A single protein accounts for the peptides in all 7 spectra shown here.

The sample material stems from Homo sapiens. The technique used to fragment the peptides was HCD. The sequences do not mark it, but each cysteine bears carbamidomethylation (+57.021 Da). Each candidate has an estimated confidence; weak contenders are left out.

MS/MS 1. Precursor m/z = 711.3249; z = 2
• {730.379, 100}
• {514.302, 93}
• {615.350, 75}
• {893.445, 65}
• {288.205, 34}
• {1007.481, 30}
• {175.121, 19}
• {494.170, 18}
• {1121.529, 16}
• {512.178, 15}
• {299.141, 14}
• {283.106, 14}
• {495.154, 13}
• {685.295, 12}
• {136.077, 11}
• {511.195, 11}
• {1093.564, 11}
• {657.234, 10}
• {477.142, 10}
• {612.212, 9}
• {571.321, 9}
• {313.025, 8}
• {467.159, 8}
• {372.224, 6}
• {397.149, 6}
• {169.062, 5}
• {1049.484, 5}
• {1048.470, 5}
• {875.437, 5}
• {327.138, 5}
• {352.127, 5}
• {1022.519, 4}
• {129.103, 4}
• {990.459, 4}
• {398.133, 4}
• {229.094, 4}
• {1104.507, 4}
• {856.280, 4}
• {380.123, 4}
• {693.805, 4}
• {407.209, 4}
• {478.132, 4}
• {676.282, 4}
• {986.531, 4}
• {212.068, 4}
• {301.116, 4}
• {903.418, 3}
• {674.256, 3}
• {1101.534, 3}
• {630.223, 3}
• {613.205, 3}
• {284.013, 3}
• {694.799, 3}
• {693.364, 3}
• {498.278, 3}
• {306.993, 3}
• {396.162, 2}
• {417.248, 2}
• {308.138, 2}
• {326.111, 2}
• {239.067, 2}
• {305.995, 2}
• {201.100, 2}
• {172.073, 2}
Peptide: EGNNNYDTPELR
Reliability: 99%
Assigned peaks:
• {730.379, 100} = y6
• {514.302, 93} = y4
• {615.350, 75} = y5
• {893.445, 65} = y7
• {288.205, 34} = y2
• {1007.481, 30} = y8
• {175.121, 19} = y1
• {494.170, 18} = ?
• {1121.529, 16} = y9
• {512.178, 15} = b5-NH3
• {299.141, 14} = ?
• {283.106, 14} = b3-H2O
• {495.154, 13} = ?
• {685.295, 12} = ?
• {136.077, 11} = imm(Y)
• {511.195, 11} = b5-H2O
• {1093.564, 11} = ?
• {657.234, 10} = ?
• {477.142, 10} = ?
• {612.212, 9} = ?
• {571.321, 9} = ?
• {313.025, 8} = ?
• {467.159, 8} = ?
• {372.224, 6} = ?
• {397.149, 6} = b4-H2O
• {169.062, 5} = b2-H2O
• {1049.484, 5} = ?
• {1048.470, 5} = ?
• {875.437, 5} = y7-H2O
• {327.138, 5} = ?
• {352.127, 5} = ?
• {1022.519, 4} = ?
• {129.103, 4} = ?
• {990.459, 4} = y8-NH3
• {398.133, 4} = b4-NH3
• {229.094, 4} = internal-NN
• {1104.507, 4} = y9-NH3
• {856.280, 4} = ?
• {380.123, 4} = ?
• {693.805, 4} = ?
• {407.209, 4} = ?
• {478.132, 4} = ?
• {676.282, 4} = ?
• {986.531, 4} = ?
• {212.068, 4} = ?
• {301.116, 4} = b3
• {903.418, 3} = ?
• {674.256, 3} = b6-H2O
• {1101.534, 3} = ?
• {630.223, 3} = ?
• {613.205, 3} = ?
• {284.013, 3} = ?
• {694.799, 3} = ?
• {693.364, 3} = ?
• {498.278, 3} = ?
• {306.993, 3} = ?
• {396.162, 2} = ?
• {417.248, 2} = y3
• {308.138, 2} = ?
• {326.111, 2} = ?
• {239.067, 2} = ?
• {305.995, 2} = ?
• {201.100, 2} = internal-NN-CO
• {172.073, 2} = internal-GN

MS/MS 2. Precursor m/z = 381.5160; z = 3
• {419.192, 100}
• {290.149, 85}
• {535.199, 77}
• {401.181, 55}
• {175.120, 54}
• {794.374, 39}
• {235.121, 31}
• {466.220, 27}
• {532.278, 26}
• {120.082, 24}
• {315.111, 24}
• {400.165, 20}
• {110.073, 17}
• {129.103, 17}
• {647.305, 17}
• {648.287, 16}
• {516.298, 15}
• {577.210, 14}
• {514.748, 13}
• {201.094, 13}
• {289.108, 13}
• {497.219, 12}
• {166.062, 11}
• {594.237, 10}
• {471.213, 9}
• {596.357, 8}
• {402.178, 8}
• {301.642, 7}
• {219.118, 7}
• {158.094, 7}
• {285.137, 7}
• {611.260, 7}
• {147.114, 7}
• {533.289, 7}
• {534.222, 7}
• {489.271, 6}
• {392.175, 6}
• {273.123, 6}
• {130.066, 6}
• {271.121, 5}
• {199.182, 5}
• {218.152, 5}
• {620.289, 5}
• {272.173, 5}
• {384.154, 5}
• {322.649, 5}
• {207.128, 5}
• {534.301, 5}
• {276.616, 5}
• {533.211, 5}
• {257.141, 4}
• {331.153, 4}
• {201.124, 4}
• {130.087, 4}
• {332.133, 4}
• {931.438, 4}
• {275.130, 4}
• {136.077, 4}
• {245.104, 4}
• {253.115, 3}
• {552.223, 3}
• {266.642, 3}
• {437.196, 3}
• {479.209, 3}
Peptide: NPHFDLEDR
Reliability: 99%
Assigned peaks:
• {419.192, 100} = y3
• {290.149, 85} = y2
• {535.199, 77} = ?
• {401.181, 55} = y3-H2O
• {175.120, 54} = y1
• {794.374, 39} = y6
• {235.121, 31} = internal-PH
• {466.220, 27} = y7²⁺
• {532.278, 26} = y4
• {120.082, 24} = imm(F)
• {315.111, 24} = ?
• {400.165, 20} = internal-HFD
• {110.073, 17} = imm(H)
• {129.103, 17} = ?
• {647.305, 17} = y5
• {648.287, 16} = ?
• {516.298, 15} = ?
• {577.210, 14} = ?
• {514.748, 13} = y8²⁺
• {201.094, 13} = y3-H2O²⁺
• {289.108, 13} = ?
• {497.219, 12} = internal-PHFD
• {166.062, 11} = ?
• {594.237, 10} = b5-NH3
• {471.213, 9} = ?
• {596.357, 8} = ?
• {402.178, 8} = ?
• {301.642, 7} = ?
• {219.118, 7} = ?
• {158.094, 7} = y1-NH3
• {285.137, 7} = internal-HF
• {611.260, 7} = b5
• {147.114, 7} = ?
• {533.289, 7} = ?
• {534.222, 7} = ?
• {489.271, 6} = ?
• {392.175, 6} = ?
• {273.123, 6} = y2-NH3
• {130.066, 6} = ?
• {271.121, 5} = ?
• {199.182, 5} = ?
• {218.152, 5} = ?
• {620.289, 5} = ?
• {272.173, 5} = ?
• {384.154, 5} = ?
• {322.649, 5} = ?
• {207.128, 5} = internal-PH-CO
• {534.301, 5} = ?
• {276.616, 5} = ?
• {533.211, 5} = ?
• {257.141, 4} = internal-HF-CO
• {331.153, 4} = b3-H2O
• {201.124, 4} = ?
• {130.087, 4} = ?
• {332.133, 4} = ?
• {931.438, 4} = y7
• {275.130, 4} = ?
• {136.077, 4} = ?
• {245.104, 4} = ?
• {253.115, 3} = ?
• {552.223, 3} = ?
• {266.642, 3} = y4²⁺
• {437.196, 3} = ?
• {479.209, 3} = b4-NH3

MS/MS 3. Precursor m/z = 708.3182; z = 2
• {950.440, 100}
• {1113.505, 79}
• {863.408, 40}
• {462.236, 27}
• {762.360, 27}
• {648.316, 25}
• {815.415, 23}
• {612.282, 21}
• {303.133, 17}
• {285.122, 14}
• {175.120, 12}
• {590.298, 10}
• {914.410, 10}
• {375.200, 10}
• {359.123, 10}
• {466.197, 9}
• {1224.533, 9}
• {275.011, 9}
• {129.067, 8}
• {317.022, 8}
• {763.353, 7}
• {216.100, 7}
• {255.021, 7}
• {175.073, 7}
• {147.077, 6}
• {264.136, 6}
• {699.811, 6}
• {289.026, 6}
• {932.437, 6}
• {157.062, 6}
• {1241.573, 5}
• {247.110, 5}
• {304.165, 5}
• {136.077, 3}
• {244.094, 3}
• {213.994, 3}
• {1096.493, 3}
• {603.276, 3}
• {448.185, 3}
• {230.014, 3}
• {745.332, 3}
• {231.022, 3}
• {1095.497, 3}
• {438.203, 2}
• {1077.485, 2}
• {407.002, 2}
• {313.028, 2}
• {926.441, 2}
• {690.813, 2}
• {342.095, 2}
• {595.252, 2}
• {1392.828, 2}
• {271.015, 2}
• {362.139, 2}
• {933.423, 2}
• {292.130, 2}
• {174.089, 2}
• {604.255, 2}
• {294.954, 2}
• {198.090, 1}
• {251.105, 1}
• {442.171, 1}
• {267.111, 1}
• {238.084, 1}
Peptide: SSQYSTNWSAER
Reliability: 99%
Assigned peaks:
• {950.440, 100} = y8
• {1113.505, 79} = y9
• {863.408, 40} = y7
• {462.236, 27} = y4
• {762.360, 27} = y6
• {648.316, 25} = y5
• {815.415, 23} = ?
• {612.282, 21} = y10-H2O²⁺
• {303.133, 17} = b3
• {285.122, 14} = b3-H2O
• {175.120, 12} = y1
• {590.298, 10} = ?
• {914.410, 10} = ?
• {375.200, 10} = y3
• {359.123, 10} = ?
• {466.197, 9} = b4
• {1224.533, 9} = y10-NH3
• {275.011, 9} = ?
• {129.067, 8} = ?
• {317.022, 8} = ?
• {763.353, 7} = ?
• {216.100, 7} = internal-SQ
• {255.021, 7} = ?
• {175.073, 7} = b2
• {147.077, 6} = a2
• {264.136, 6} = internal-QY-CO
• {699.811, 6} = p-NH3²⁺
• {289.026, 6} = ?
• {932.437, 6} = y8-H2O
• {157.062, 6} = b2-H2O
• {1241.573, 5} = y10
• {247.110, 5} = ?
• {304.165, 5} = y2
• {136.077, 3} = imm(Y)
• {244.094, 3} = ?
• {213.994, 3} = ?
• {1096.493, 3} = y9-H2O isotope
• {603.276, 3} = ?
• {448.185, 3} = b4-H2O
• {230.014, 3} = ?
• {745.332, 3} = y6-NH3
• {231.022, 3} = ?
• {1095.497, 3} = y9-H2O
• {438.203, 2} = a4
• {1077.485, 2} = ?
• {407.002, 2} = ?
• {313.028, 2} = ?
• {926.441, 2} = ?
• {690.813, 2} = ?
• {342.095, 2} = ?
• {595.252, 2} = ?
• {1392.828, 2} = ?
• {271.015, 2} = ?
• {362.139, 2} = ?
• {933.423, 2} = y8-NH3
• {292.130, 2} = internal-QY
• {174.089, 2} = ?
• {604.255, 2} = ?
• {294.954, 2} = ?
• {198.090, 1} = internal-SQ-H2O
• {251.105, 1} = internal-YS
• {442.171, 1} = ?
• {267.111, 1} = ?
• {238.084, 1} = ?

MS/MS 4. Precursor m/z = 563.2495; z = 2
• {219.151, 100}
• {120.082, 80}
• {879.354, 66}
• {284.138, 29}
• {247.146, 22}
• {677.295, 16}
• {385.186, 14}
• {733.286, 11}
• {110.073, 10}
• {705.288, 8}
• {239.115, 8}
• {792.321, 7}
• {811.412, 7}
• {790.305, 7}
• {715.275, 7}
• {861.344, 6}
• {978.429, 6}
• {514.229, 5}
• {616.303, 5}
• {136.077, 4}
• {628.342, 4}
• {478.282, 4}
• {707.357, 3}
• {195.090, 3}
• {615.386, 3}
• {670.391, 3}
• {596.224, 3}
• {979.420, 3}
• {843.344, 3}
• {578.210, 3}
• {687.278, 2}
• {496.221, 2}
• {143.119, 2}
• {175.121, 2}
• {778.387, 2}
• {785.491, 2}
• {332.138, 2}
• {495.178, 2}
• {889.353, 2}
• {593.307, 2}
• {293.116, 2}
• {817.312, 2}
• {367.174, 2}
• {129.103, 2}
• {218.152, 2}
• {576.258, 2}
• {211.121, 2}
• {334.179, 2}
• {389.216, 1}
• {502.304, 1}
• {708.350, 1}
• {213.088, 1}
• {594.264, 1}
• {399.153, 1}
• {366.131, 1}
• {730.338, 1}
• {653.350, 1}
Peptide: FVSDYETHGA
Reliability: 99%
Assigned peaks:
• {219.151, 100} = a2
• {120.082, 80} = imm(F)
• {879.354, 66} = y8
• {284.138, 29} = y3
• {247.146, 22} = b2
• {677.295, 16} = y6
• {385.186, 14} = y4
• {733.286, 11} = ?
• {110.073, 10} = imm(H)
• {705.288, 8} = ?
• {239.115, 8} = internal-TH
• {792.321, 7} = y7
• {811.412, 7} = ?
• {790.305, 7} = ?
• {715.275, 7} = ?
• {861.344, 6} = y8-H2O
• {978.429, 6} = y9
• {514.229, 5} = y5
• {616.303, 5} = ?
• {136.077, 4} = imm(Y)
• {628.342, 4} = ?
• {478.282, 4} = ?
• {707.357, 3} = ?
• {195.090, 3} = internal-HG
• {615.386, 3} = ?
• {670.391, 3} = ?
• {596.224, 3} = ?
• {979.420, 3} = b8
• {843.344, 3} = ?
• {578.210, 3} = ?
• {687.278, 2} = ?
• {496.221, 2} = y5-H2O
• {143.119, 2} = ?
• {175.121, 2} = ?
• {778.387, 2} = ?
• {785.491, 2} = ?
• {332.138, 2} = ?
• {495.178, 2} = internal-SDYE
• {889.353, 2} = ?
• {593.307, 2} = ?
• {293.116, 2} = internal-YE
• {817.312, 2} = ?
• {367.174, 2} = y4-H2O
• {129.103, 2} = ?
• {218.152, 2} = ?
• {576.258, 2} = ?
• {211.121, 2} = internal-TH-CO
• {334.179, 2} = b3
• {389.216, 1} = ?
• {502.304, 1} = ?
• {708.350, 1} = ?
• {213.088, 1} = ?
• {594.264, 1} = b5-H2O
• {399.153, 1} = ?
• {366.131, 1} = internal-SDY
• {730.338, 1} = ?
• {653.350, 1} = ?

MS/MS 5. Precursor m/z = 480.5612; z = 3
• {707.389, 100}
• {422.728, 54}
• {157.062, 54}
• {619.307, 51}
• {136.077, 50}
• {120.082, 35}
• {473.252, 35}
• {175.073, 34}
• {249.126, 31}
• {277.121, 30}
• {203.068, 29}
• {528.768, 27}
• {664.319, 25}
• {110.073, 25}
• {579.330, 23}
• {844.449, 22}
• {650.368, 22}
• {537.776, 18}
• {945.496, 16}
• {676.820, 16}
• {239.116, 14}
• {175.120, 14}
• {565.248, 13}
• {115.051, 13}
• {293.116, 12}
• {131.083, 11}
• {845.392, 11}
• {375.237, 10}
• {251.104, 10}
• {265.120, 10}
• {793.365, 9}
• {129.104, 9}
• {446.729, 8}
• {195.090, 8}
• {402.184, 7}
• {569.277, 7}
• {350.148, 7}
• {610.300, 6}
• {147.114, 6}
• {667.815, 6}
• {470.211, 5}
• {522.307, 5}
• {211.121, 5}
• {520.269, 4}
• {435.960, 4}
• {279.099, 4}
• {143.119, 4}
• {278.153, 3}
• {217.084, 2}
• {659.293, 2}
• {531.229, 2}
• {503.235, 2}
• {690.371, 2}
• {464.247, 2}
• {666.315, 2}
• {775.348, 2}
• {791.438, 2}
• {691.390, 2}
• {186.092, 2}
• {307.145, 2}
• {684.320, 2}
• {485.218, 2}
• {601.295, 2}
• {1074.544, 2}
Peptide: SDYETHGAGFSIR
Reliability: 99%
Assigned peaks:
• {707.389, 100} = y7
• {422.728, 54} = y8²⁺
• {157.062, 54} = ?
• {619.307, 51} = y11²⁺
• {136.077, 50} = imm(Y)
• {120.082, 35} = imm(F)
• {473.252, 35} = y9²⁺
• {175.073, 34} = a2
• {249.126, 31} = ?
• {277.121, 30} = ?
• {203.068, 29} = b2
• {528.768, 27} = y10-H2O²⁺
• {664.319, 25} = ?
• {110.073, 25} = imm(H)
• {579.330, 23} = y5
• {844.449, 22} = y8
• {650.368, 22} = y6
• {537.776, 18} = y10²⁺
• {945.496, 16} = y9
• {676.820, 16} = y12²⁺
• {239.116, 14} = internal-TH
• {175.120, 14} = y1
• {565.248, 13} = ?
• {115.051, 13} = ?
• {293.116, 12} = internal-YE
• {131.083, 11} = ?
• {845.392, 11} = ?
• {375.237, 10} = y3
• {251.104, 10} = internal-DY-CO
• {265.120, 10} = internal-YE-CO
• {793.365, 9} = ?
• {129.104, 9} = ?
• {446.729, 8} = ?
• {195.090, 8} = internal-HG
• {402.184, 7} = ?
• {569.277, 7} = ?
• {350.148, 7} = ?
• {610.300, 6} = y11-H2O²⁺
• {147.114, 6} = ?
• {667.815, 6} = y12-H2O²⁺
• {470.211, 5} = ?
• {522.307, 5} = y4
• {211.121, 5} = internal-TH-CO
• {520.269, 4} = ?
• {435.960, 4} = ?
• {279.099, 4} = internal-DY
• {143.119, 4} = ?
• {278.153, 3} = ?
• {217.084, 2} = ?
• {659.293, 2} = ?
• {531.229, 2} = ?
• {503.235, 2} = ?
• {690.371, 2} = ?
• {464.247, 2} = y9-H2O²⁺
• {666.315, 2} = ?
• {775.348, 2} = ?
• {791.438, 2} = ?
• {691.390, 2} = ?
• {186.092, 2} = ?
• {307.145, 2} = ?
• {684.320, 2} = ?
• {485.218, 2} = ?
• {601.295, 2} = ?
• {1074.544, 2} = y10

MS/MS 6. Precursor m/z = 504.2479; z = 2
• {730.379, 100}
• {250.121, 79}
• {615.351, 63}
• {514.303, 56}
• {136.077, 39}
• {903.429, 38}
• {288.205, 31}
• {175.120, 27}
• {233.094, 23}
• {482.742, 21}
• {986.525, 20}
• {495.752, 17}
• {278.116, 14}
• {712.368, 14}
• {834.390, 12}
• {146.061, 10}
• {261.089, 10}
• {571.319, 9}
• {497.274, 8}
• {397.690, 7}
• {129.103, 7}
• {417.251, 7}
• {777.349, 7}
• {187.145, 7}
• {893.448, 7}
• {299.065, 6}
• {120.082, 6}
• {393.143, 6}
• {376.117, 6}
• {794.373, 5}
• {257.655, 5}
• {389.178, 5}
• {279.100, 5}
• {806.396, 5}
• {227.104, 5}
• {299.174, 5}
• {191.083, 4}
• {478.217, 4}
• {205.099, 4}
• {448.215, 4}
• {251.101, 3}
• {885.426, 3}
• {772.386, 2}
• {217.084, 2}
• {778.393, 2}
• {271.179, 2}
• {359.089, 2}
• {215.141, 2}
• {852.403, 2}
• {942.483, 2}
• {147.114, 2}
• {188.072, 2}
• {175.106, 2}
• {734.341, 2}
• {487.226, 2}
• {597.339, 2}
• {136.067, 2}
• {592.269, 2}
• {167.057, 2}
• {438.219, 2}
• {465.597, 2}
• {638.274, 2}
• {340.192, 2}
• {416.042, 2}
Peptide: NYDTPELR
Reliability: 99%
Assigned peaks:
• {730.379, 100} = y6
• {250.121, 79} = a2
• {615.351, 63} = y5
• {514.303, 56} = y4
• {136.077, 39} = imm(Y)
• {903.429, 38} = ?
• {288.205, 31} = y2
• {175.120, 27} = y1
• {233.094, 23} = ?
• {482.742, 21} = ?
• {986.525, 20} = ?
• {495.752, 17} = ?
• {278.116, 14} = b2
• {712.368, 14} = y6-H2O
• {834.390, 12} = ?
• {146.061, 10} = ?
• {261.089, 10} = b2-NH3
• {571.319, 9} = ?
• {497.274, 8} = y4-NH3
• {397.690, 7} = ?
• {129.103, 7} = ?
• {417.251, 7} = y3
• {777.349, 7} = ?
• {187.145, 7} = ?
• {893.448, 7} = y7
• {299.065, 6} = ?
• {120.082, 6} = ?
• {393.143, 6} = b3
• {376.117, 6} = b3-NH3
• {794.373, 5} = ?
• {257.655, 5} = y4²⁺
• {389.178, 5} = ?
• {279.100, 5} = internal-YD
• {806.396, 5} = ?
• {227.104, 5} = internal-PE
• {299.174, 5} = y5-H2O²⁺
• {191.083, 4} = ?
• {478.217, 4} = ?
• {205.099, 4} = ?
• {448.215, 4} = ?
• {251.101, 3} = ?
• {885.426, 3} = ?
• {772.386, 2} = ?
• {217.084, 2} = internal-DT
• {778.393, 2} = ?
• {271.179, 2} = y2-NH3
• {359.089, 2} = ?
• {215.141, 2} = ?
• {852.403, 2} = ?
• {942.483, 2} = ?
• {147.114, 2} = ?
• {188.072, 2} = ?
• {175.106, 2} = ?
• {734.341, 2} = ?
• {487.226, 2} = ?
• {597.339, 2} = y5-H2O
• {136.067, 2} = ?
• {592.269, 2} = ?
• {167.057, 2} = ?
• {438.219, 2} = y7-H2O²⁺
• {465.597, 2} = ?
• {638.274, 2} = ?
• {340.192, 2} = internal-PEL
• {416.042, 2} = ?

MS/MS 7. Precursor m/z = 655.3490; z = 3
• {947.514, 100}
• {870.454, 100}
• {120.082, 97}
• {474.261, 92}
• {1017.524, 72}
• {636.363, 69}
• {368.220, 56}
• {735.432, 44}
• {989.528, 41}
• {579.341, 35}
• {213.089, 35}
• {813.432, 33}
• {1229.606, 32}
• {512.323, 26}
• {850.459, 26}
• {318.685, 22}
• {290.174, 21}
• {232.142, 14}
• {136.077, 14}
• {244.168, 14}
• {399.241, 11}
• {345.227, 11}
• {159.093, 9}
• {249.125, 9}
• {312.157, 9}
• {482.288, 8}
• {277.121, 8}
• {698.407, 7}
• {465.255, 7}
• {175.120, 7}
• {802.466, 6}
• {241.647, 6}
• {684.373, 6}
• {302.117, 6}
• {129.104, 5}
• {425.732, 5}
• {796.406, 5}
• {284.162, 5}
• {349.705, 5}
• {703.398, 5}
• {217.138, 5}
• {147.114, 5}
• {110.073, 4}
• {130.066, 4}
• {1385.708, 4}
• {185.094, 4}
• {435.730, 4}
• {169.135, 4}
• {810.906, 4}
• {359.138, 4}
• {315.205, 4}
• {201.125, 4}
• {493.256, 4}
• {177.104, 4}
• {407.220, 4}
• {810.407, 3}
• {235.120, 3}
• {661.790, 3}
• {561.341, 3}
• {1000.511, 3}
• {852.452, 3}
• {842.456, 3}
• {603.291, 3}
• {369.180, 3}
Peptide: RLEIWDGFPDVGPHIGR
Reliability: 99%
Assigned peaks:
• {947.514, 100} = y9
• {870.454, 100} = b7
• {120.082, 97} = imm(F)
• {474.261, 92} = y9²⁺
• {1017.524, 72} = b8
• {636.363, 69} = y6
• {368.220, 56} = y7²⁺
• {735.432, 44} = y7
• {989.528, 41} = a8
• {579.341, 35} = y5
• {213.089, 35} = internal-PD
• {813.432, 33} = b6
• {1229.606, 32} = b10
• {512.323, 26} = b4
• {850.459, 26} = y8
• {318.685, 22} = y6²⁺
• {290.174, 21} = y5²⁺
• {232.142, 14} = y2
• {136.077, 14} = ?
• {244.168, 14} = ?
• {399.241, 11} = b3
• {345.227, 11} = y3
• {159.093, 9} = imm(W)
• {249.125, 9} = ?
• {312.157, 9} = internal-PDV
• {482.288, 8} = y4
• {277.121, 8} = ?
• {698.407, 7} = b5
• {465.255, 7} = ?
• {175.120, 7} = y1
• {802.466, 6} = ?
• {241.647, 6} = y4²⁺
• {684.373, 6} = ?
• {302.117, 6} = internal-WD
• {129.104, 5} = ?
• {425.732, 5} = y8²⁺
• {796.406, 5} = b6-NH3
• {284.162, 5} = ?
• {349.705, 5} = b5²⁺
• {703.398, 5} = ?
• {217.138, 5} = ?
• {147.114, 5} = ?
• {110.073, 4} = imm(H)
• {130.066, 4} = ?
• {1385.708, 4} = b12
• {185.094, 4} = internal-PD-CO
• {435.730, 4} = b7²⁺
• {169.135, 4} = ?
• {810.906, 4} = b14²⁺ isotope
• {359.138, 4} = internal-WDG
• {315.205, 4} = ?
• {201.125, 4} = ?
• {493.256, 4} = ?
• {177.104, 4} = ?
• {407.220, 4} = b6²⁺
• {810.407, 3} = b14²⁺
• {235.120, 3} = internal-PH
• {661.790, 3} = ?
• {561.341, 3} = ?
• {1000.511, 3} = ?
• {852.452, 3} = ?
• {842.456, 3} = a7
• {603.291, 3} = internal-PDVGPH
• {369.180, 3} = internal-PDVG

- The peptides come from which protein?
  Neuropilin-1 (NRP1, O14786).

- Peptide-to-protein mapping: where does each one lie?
  NPHFDLEDR (72-80), FVSDYETHGA (123-132), SDYETHGAGFSIR (125-137), RLEIWDGFPDVGPHIGR (210-226), SSQYSTNWSAER (294-305), EGNNNYDTPELR (541-552), NYDTPELR (545-552).

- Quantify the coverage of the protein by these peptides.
  65 of 923 residues; coverage 7%.